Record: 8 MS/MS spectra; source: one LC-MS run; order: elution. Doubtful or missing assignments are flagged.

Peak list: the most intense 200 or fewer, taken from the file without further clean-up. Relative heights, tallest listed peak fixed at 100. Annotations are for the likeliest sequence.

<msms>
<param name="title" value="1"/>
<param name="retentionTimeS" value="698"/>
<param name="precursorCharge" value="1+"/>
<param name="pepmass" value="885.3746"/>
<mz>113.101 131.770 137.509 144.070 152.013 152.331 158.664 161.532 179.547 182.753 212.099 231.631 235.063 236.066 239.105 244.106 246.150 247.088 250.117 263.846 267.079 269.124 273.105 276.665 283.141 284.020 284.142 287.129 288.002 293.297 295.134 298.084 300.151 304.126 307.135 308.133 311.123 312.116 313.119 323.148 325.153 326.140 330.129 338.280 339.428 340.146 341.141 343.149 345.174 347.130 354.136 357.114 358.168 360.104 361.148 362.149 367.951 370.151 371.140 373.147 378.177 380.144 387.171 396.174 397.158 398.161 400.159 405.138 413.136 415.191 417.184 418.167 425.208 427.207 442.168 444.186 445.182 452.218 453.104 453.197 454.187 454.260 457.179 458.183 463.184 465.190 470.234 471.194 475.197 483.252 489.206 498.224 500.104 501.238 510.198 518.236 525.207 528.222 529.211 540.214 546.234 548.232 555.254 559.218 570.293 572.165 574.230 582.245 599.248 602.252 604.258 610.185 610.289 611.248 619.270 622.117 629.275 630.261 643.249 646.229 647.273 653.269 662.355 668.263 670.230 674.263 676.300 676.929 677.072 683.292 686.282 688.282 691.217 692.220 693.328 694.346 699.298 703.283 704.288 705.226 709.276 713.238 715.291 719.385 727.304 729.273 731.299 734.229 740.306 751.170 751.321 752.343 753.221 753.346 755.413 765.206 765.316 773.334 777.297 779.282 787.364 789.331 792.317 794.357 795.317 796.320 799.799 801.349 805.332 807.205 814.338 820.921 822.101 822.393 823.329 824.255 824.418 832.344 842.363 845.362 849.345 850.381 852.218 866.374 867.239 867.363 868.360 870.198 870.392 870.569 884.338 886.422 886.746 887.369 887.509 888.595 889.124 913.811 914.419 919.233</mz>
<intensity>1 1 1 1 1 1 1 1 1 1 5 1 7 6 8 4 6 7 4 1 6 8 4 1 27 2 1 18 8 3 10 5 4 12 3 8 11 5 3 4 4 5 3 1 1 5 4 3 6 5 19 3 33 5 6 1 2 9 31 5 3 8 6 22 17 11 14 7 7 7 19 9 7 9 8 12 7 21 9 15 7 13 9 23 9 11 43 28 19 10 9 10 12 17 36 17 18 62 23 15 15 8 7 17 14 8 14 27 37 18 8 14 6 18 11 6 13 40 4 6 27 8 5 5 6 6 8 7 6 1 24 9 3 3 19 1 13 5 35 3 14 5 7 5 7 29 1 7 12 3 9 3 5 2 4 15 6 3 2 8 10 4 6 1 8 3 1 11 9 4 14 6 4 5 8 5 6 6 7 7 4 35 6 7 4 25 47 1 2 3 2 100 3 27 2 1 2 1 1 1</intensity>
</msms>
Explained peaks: [(239.105, "y2"), (340.146, "y3"), (471.194, "y4"), (528.222, "y5"), (599.248, "y6"), (727.304, "y7"), (814.338, "y8"), (287.129, "b3"), (358.168, "b4"), (415.191, "b5"), (546.234, "b6"), (647.273, "b7"), (704.288, "b8"), (453.197, "y4-H2O"), (510.198, "y5-H2O"), (709.276, "y7-H2O"), (341.141, "b4-NH3"), (529.211, "b6-NH3"), (629.275, "b7-H2O"), (630.261, "b7-NH3"), (686.282, "b8-H2O"), (518.236, "a6"), (676.300, "a8"), (867.363, "precursor-H2O"), (868.360, "precursor-NH3"), (361.148, "internal AGMT"), (362.149, "internal AGMT M+1")]
Top hit: ASQAGMTGY
Chance of being right: 99%
Could also be: none close
Share of listed intensity explained: 29% | Residues whose order the peaks leave open: none

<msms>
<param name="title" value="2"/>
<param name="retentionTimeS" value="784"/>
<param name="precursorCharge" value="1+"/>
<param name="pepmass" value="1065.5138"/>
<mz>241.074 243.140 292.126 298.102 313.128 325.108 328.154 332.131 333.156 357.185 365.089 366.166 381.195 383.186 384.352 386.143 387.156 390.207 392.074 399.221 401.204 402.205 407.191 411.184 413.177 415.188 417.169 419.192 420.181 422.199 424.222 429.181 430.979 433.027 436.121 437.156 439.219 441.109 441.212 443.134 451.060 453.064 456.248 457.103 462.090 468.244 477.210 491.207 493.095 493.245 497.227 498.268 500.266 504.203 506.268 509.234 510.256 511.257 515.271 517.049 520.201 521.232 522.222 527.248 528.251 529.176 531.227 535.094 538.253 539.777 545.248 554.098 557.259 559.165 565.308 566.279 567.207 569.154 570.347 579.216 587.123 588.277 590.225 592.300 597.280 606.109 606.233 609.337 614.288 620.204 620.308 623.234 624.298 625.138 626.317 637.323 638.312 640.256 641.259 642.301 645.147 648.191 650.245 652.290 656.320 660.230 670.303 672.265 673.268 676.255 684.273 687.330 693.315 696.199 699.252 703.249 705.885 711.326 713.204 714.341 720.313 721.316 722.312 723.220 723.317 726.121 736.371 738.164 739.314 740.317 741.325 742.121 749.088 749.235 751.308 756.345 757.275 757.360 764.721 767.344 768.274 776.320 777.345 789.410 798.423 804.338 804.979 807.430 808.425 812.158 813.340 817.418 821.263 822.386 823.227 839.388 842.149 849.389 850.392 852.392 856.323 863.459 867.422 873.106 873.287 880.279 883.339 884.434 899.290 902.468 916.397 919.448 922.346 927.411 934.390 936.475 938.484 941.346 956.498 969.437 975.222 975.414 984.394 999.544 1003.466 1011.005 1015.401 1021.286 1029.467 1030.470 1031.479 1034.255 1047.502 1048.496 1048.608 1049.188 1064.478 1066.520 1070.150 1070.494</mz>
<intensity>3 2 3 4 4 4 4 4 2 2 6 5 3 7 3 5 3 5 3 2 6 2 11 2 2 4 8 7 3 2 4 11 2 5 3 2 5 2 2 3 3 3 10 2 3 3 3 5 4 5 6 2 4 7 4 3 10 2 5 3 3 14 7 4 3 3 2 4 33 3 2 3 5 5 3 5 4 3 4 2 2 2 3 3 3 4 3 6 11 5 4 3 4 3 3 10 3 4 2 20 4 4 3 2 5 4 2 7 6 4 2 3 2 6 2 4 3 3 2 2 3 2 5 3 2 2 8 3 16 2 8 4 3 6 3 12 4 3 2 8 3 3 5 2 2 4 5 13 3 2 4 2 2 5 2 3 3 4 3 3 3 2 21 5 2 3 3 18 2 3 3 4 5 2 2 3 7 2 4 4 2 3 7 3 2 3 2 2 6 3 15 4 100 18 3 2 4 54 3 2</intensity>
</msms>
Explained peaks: [(424.222, "y3"), (538.253, "y4"), (637.323, "y5"), (807.430, "y7"), (936.475, "y8"), (429.181, "b4"), (642.301, "b6"), (756.345, "b7"), (884.434, "b8"), (521.232, "y4-NH3"), (620.308, "y5-NH3"), (919.448, "y8-NH3"), (411.184, "b4-H2O"), (510.256, "b5-H2O"), (624.298, "b6-H2O"), (739.314, "b7-NH3"), (867.422, "b8-NH3"), (401.204, "a4"), (1047.502, "precursor-H2O"), (243.140, "internal NK"), (328.154, "internal VNN"), (357.185, "internal NNK"), (399.221, "internal EGLV"), (456.248, "internal VNNK"), (402.205, "a4 M+1"), (511.257, "b5-H2O M+1"), (740.317, "b7-NH3 M+1"), (757.360, "b7 M+1"), (808.425, "y7 M+1"), (1048.496, "precursor-H2O M+1")]
Top hit: EEGLVNNKY
Chance of being right: 99%
Could also be: none close
Share of listed intensity explained: 34% | Residues whose order the peaks leave open: G3-L4

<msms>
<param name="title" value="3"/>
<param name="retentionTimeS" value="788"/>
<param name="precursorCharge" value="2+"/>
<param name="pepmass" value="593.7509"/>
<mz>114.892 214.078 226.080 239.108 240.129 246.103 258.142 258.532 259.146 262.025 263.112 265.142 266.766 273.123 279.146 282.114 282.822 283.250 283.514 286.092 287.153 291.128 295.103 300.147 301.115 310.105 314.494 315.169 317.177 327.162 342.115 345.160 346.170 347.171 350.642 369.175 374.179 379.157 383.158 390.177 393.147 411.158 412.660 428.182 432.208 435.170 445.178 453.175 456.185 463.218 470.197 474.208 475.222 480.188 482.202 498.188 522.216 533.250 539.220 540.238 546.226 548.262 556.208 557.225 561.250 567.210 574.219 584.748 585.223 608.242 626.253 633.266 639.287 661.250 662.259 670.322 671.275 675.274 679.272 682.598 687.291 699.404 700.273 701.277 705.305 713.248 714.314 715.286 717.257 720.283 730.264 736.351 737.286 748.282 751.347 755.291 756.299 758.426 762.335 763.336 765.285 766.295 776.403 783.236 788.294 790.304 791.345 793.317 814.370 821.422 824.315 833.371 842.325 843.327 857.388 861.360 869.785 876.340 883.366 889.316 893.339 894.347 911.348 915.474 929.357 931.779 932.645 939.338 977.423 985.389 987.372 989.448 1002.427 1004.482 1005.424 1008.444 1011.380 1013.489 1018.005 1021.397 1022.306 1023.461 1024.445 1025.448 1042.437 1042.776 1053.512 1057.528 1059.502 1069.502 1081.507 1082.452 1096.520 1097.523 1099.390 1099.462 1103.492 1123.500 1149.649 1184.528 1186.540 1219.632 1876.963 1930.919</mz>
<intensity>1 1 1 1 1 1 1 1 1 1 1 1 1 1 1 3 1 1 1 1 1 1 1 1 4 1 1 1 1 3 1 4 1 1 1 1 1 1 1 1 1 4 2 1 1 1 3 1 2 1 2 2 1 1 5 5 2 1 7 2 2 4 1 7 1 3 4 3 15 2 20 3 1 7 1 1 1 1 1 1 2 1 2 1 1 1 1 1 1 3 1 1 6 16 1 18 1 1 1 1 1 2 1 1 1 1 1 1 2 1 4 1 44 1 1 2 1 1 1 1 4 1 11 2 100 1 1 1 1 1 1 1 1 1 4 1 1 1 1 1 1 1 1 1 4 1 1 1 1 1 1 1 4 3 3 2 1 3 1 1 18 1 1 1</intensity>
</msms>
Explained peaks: [(482.202, "y3"), (539.220, "y4"), (626.253, "y5"), (755.291, "y6"), (842.325, "y7"), (929.357, "y8"), (1042.437, "y9"), (1099.462, "y10"), (258.142, "b3"), (432.208, "b5"), (561.250, "b6"), (705.305, "b8"), (1005.424, "b10"), (608.242, "y5-H2O"), (737.286, "y6-H2O"), (824.315, "y7-H2O"), (412.660, "y7-H2O 2+"), (911.348, "y8-H2O"), (456.185, "y8-H2O 2+"), (1024.445, "y9-H2O"), (240.129, "b3-H2O"), (327.162, "b4-H2O"), (687.291, "b8-H2O"), (533.250, "a6"), (977.423, "a10"), (584.748, "precursor-H2O 2+"), (282.114, "internal SGH"), (411.158, "internal ESGH"), (445.178, "internal SGHY"), (259.146, "b3 M+1"), (756.299, "y6 M+1"), (843.327, "y7 M+1"), (1025.448, "y9-H2O M+1")]
Top hit: SGISSESGHYY
Chance of being right: 99%
Could also be: none close
Share of listed intensity explained: 58% | Residues whose order the peaks leave open: H9-Y10

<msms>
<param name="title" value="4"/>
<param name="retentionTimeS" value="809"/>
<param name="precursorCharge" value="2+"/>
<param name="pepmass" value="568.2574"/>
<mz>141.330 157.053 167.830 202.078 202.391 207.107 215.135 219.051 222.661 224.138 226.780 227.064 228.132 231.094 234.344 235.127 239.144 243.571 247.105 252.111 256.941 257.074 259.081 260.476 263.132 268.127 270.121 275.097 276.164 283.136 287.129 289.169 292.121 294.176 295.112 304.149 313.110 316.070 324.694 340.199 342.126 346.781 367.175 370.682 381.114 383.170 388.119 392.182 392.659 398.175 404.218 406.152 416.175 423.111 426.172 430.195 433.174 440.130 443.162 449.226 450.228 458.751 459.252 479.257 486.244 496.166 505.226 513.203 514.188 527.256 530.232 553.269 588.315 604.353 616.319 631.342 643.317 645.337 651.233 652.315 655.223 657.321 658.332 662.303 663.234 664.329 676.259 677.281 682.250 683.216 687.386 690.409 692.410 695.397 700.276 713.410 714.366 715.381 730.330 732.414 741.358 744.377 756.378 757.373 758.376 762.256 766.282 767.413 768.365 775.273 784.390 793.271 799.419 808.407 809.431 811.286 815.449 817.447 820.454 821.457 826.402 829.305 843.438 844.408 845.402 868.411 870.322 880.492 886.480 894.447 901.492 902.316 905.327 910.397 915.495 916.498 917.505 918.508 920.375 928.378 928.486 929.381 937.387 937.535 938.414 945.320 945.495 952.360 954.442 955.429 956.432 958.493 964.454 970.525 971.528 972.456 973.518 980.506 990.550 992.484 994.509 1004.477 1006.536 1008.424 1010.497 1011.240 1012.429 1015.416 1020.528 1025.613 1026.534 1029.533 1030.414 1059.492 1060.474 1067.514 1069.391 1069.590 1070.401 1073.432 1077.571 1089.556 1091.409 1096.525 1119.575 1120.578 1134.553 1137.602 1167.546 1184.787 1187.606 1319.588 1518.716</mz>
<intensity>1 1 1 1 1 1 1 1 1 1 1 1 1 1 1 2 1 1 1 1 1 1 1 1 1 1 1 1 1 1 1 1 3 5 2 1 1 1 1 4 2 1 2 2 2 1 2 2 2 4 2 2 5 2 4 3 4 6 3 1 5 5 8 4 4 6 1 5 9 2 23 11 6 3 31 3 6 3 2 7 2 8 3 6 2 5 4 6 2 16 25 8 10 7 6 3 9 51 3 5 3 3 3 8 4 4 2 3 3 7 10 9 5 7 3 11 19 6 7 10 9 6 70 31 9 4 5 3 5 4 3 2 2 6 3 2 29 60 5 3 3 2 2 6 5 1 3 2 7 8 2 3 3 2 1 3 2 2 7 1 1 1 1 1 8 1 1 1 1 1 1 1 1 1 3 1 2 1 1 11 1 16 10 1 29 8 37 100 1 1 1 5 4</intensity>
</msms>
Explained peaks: [(433.174, "y3"), (530.232, "y4"), (643.317, "y5"), (757.373, "y6"), (844.408, "y7"), (972.456, "y8"), (292.121, "b2"), (954.442, "b8"), (513.203, "y4-NH3"), (370.682, "y6-NH3 2+"), (826.402, "y7-H2O"), (955.429, "y8-NH3"), (275.097, "b2-NH3"), (937.387, "b8-NH3"), (758.376, "y6 M+1"), (845.402, "y7 M+1"), (956.432, "y8-NH3 M+1")]
Top hit: YQSNLPHNY
Chance of being right: 90%
Could also be: none close
Share of listed intensity explained: 11% | Residues whose order the peaks leave open: H7-N8

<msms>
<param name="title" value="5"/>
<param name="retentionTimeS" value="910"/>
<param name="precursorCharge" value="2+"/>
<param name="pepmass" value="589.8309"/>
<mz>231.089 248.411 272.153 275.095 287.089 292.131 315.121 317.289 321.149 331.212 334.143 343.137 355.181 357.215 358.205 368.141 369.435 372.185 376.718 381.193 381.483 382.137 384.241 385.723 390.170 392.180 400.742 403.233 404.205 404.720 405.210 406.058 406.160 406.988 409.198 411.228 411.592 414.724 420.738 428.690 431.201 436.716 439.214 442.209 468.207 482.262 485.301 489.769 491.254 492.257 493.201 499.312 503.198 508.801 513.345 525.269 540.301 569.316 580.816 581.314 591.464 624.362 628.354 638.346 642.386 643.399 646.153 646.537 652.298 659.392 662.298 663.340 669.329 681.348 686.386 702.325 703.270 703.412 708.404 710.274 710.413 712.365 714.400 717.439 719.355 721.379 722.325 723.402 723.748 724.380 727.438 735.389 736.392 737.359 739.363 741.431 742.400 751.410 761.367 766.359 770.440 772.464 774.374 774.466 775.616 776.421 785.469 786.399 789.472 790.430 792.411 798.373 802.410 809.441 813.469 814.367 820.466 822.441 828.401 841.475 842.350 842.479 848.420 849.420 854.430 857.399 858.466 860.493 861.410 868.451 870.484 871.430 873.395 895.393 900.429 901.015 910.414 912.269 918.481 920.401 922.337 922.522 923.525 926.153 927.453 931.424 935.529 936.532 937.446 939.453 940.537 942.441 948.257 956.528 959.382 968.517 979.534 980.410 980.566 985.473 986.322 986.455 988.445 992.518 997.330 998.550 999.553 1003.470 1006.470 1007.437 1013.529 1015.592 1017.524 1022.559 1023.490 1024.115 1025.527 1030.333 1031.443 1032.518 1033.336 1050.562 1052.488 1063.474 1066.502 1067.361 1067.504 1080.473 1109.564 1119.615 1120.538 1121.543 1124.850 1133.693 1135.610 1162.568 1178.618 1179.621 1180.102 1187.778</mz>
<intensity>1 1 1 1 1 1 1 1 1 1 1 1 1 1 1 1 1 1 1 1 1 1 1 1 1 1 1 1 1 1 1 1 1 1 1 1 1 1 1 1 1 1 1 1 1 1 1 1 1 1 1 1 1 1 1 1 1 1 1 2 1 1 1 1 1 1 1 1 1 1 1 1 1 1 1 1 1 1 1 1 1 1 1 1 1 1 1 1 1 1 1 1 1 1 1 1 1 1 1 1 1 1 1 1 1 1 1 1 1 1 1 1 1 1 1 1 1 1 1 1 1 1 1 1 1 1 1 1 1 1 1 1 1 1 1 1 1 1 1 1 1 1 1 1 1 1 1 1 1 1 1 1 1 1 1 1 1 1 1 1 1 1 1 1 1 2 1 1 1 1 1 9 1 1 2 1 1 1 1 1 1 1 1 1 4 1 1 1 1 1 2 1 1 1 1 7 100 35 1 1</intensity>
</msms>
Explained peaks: [(638.346, "y5"), (751.410, "y6"), (822.441, "y7"), (935.529, "y8"), (1022.559, "y9"), (357.215, "b3"), (642.386, "b6"), (770.440, "b7"), (385.723, "b7 2+"), (841.475, "b8"), (499.312, "b9 2+"), (321.149, "y2-NH3"), (392.180, "y3-NH3"), (918.481, "y8-NH3"), (411.228, "b4-NH3"), (624.362, "b6-H2O"), (376.718, "b7-H2O 2+"), (980.566, "b9-NH3"), (580.816, "precursor-H2O 2+"), (581.314, "precursor-NH3 2+"), (842.479, "b8 M+1"), (936.532, "y8 M+1")]
Top hit: RSIALTQARY
Chance of being right: 60%
Could also be: none close
Apparently also in the isolation window: EEIKTLERY (2+, m/z 590.81): y5 681.348, b6 714.400, y6 809.441, b8 999.553

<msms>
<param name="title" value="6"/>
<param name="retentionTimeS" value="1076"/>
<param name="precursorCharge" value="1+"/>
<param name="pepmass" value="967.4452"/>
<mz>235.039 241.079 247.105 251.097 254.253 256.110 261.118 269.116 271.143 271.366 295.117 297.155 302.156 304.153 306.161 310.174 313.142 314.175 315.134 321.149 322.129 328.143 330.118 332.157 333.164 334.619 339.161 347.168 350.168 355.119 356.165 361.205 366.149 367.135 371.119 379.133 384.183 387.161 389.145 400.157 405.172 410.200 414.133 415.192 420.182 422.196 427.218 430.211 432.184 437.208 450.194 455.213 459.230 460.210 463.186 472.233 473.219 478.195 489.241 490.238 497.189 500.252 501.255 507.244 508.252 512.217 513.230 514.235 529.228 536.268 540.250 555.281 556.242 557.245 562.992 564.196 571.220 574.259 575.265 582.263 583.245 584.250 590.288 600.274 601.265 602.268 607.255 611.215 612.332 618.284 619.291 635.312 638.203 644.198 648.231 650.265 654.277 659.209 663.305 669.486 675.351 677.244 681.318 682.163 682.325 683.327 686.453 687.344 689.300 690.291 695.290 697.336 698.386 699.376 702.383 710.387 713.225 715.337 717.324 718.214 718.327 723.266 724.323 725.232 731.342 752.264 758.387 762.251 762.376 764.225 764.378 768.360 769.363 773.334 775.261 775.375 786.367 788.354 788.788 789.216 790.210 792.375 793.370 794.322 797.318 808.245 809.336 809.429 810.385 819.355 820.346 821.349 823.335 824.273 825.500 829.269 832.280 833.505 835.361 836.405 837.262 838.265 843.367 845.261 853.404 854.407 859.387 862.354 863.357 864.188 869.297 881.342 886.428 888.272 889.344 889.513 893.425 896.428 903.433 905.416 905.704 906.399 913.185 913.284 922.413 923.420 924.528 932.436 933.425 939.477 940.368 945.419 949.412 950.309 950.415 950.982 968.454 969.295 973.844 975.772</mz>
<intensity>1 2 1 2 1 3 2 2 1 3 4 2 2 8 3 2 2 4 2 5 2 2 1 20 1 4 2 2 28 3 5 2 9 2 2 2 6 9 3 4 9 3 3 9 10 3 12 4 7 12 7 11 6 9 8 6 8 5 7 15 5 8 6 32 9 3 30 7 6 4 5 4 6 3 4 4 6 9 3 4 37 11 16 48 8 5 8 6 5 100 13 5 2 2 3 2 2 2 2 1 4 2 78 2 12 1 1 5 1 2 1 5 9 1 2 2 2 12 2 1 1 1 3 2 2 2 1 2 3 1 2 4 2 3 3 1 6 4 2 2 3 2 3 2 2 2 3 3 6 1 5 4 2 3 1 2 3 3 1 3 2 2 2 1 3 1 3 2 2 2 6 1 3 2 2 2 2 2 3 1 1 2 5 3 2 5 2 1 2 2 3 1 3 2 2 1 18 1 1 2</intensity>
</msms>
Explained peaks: [(350.168, "y3"), (513.230, "y4"), (681.318, "y6"), (384.183, "b4"), (455.213, "b5"), (618.284, "b6"), (715.337, "b7"), (786.367, "b8"), (332.157, "y3-H2O"), (437.208, "b5-H2O"), (600.274, "b6-H2O"), (601.265, "b6-NH3"), (697.336, "b7-H2O"), (768.360, "b8-H2O"), (590.288, "a6"), (687.344, "a7"), (758.387, "a8"), (261.118, "internal YP"), (297.155, "internal QPA"), (460.210, "internal QPAY"), (500.252, "internal PAYPA"), (333.164, "y3-H2O M+1"), (501.255, "internal PAYPA M+1"), (514.235, "y4 M+1"), (602.268, "b6-NH3 M+1"), (619.291, "b6 M+1"), (682.325, "y6 M+1"), (683.327, "y6 M+2"), (769.363, "b8-H2O M+1")]
Top hit: GTQPAYPAY
Chance of being right: 99%
Could also be: none close
Share of listed intensity explained: 42% | Residues whose order the peaks leave open: G1-Q3

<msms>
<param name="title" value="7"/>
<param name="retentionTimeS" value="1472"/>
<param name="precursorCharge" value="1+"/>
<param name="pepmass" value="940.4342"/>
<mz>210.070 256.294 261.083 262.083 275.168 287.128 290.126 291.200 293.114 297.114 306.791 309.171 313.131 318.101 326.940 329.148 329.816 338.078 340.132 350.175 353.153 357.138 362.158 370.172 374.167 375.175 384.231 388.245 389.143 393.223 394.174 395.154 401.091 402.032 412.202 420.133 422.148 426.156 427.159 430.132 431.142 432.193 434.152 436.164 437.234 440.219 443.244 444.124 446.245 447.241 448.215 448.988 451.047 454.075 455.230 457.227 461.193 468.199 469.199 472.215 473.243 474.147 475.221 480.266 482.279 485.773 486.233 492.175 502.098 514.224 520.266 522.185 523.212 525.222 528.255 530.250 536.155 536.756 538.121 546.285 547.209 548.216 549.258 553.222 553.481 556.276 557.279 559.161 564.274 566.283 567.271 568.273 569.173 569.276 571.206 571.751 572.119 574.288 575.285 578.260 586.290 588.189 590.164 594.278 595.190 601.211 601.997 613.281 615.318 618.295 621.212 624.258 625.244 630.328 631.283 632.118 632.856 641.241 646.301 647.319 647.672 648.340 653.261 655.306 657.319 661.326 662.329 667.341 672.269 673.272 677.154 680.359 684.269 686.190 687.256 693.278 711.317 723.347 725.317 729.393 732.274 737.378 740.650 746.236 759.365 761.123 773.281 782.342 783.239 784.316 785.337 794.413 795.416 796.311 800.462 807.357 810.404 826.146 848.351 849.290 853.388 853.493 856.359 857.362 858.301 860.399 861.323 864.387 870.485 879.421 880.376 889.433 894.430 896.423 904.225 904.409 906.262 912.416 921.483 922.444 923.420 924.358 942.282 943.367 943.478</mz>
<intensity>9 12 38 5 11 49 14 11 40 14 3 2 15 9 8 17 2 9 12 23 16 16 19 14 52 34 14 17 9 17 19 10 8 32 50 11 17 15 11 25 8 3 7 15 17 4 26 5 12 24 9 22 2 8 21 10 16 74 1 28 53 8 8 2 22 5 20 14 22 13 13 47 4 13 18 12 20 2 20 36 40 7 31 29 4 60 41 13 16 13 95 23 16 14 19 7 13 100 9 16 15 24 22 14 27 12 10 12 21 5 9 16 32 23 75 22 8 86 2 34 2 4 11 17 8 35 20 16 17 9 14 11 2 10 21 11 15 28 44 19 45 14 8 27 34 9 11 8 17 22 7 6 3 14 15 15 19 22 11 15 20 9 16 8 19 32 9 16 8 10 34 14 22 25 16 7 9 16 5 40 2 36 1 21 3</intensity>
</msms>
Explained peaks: [(468.199, "y4"), (567.271, "y5"), (680.359, "y6"), (261.083, "b2"), (374.167, "b3"), (473.243, "b4"), (574.288, "b5"), (631.283, "b6"), (759.365, "b7"), (549.258, "y5-H2O"), (455.230, "b4-H2O"), (556.276, "b5-H2O"), (613.281, "b6-H2O"), (546.285, "a5"), (922.444, "precursor-H2O"), (923.420, "precursor-NH3"), (287.128, "internal TGQ"), (262.083, "b2 M+1"), (469.199, "y4 M+1"), (557.279, "b5-H2O M+1"), (568.273, "y5 M+1"), (569.276, "y5 M+2"), (575.285, "b5 M+1")]
Top hit: EMIVTGQY
Chance of being right: 99%
Could also be: none close
Share of listed intensity explained: 25% | Residues whose order the peaks leave open: E1-M2

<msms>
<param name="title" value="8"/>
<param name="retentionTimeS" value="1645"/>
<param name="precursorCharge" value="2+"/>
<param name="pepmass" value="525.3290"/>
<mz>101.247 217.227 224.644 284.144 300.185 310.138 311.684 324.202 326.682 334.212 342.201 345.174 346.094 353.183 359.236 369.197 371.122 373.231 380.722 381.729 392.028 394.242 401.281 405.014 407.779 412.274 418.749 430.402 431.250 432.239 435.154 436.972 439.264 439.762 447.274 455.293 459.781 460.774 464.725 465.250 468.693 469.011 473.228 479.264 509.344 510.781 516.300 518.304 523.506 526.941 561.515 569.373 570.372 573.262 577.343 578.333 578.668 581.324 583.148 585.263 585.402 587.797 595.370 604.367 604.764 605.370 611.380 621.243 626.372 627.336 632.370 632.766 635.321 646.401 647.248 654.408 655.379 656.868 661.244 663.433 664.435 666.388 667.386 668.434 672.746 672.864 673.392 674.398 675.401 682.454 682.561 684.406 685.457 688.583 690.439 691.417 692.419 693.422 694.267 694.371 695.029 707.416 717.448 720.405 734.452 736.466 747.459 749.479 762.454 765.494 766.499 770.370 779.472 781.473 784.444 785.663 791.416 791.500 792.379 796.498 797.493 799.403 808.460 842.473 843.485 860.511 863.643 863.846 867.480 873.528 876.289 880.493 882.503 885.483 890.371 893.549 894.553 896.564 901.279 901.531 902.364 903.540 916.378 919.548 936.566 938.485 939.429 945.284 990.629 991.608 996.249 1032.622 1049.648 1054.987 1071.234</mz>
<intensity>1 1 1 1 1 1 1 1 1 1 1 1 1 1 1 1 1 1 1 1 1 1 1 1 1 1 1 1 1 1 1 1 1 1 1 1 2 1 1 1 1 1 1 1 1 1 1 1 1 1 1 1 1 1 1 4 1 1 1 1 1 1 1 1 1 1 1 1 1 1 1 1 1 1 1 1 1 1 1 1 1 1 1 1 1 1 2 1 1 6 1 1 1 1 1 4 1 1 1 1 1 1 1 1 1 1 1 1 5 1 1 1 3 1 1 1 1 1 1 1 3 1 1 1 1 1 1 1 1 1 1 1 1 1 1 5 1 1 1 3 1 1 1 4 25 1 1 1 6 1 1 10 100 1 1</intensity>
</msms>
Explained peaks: [(359.236, "y3"), (585.402, "y5"), (682.454, "y6"), (796.498, "y7"), (893.549, "y8"), (447.274, "y8 2+"), (465.250, "b4"), (578.333, "b5"), (691.417, "b6"), (762.454, "b7"), (459.781, "b8 2+"), (455.293, "y4-NH3"), (779.472, "y7-NH3"), (901.531, "b8-NH3"), (663.433, "a6"), (734.452, "a7"), (1049.648, "precursor"), (664.435, "a6 M+1"), (692.419, "b6 M+1"), (693.422, "b6 M+2"), (894.553, "y8 M+1")]
Top hit: RPNPILARL
Chance of being right: 99%
Could also be: none close
Share of listed intensity explained: 58% | Residues whose order the peaks leave open: none

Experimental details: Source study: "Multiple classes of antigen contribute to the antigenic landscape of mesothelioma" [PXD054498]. Source organism: Homo sapiens. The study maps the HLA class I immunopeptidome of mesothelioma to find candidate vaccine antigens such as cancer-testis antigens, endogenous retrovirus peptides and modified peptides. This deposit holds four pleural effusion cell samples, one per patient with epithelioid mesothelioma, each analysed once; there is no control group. The peptides were measured without protease digestion. Instrument: Bruker Daltonics timsTOF series.